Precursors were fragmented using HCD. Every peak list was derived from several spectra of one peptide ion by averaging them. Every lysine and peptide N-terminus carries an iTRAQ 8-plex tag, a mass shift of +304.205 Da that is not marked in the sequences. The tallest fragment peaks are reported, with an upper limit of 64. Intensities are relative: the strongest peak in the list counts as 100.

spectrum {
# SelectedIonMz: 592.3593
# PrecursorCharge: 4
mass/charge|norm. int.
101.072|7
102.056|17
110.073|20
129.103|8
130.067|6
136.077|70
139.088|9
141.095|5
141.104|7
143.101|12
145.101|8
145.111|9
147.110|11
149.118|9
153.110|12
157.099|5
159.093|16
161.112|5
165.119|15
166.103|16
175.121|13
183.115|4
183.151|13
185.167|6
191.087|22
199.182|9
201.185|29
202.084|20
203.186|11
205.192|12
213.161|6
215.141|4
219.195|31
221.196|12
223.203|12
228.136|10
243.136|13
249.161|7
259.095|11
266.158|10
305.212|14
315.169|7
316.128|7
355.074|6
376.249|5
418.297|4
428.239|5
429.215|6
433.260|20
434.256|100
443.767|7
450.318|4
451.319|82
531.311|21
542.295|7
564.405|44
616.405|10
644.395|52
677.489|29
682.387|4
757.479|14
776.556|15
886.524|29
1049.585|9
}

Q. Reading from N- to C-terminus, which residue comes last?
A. K (lysine).

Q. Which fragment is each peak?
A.
immonium E 102.056
immonium Y 136.077
internal IV-CO 185.167
internal NS 202.084
internal IV 213.161
internal IE-CO 215.141
internal LN 228.136
internal IE 243.136
intact tag 305.212
internal LNS 315.169
internal NSN 316.128
internal LNSN 429.215
b1 434.256
y1 451.319
b2 531.311
y2 564.405
a3 616.405
b3 644.395
y3 677.489
b4 757.479
y4 776.556
b5 886.524
b6 1049.585

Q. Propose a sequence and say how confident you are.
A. EPIIEYLNSNIVLLK (0.99)

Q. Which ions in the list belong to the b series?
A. b1, b2, b3, b4, b5 and b6.

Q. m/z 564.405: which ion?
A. m/z 564.405 is due to y2, that is, the last 2 residues (LK), charge 1+.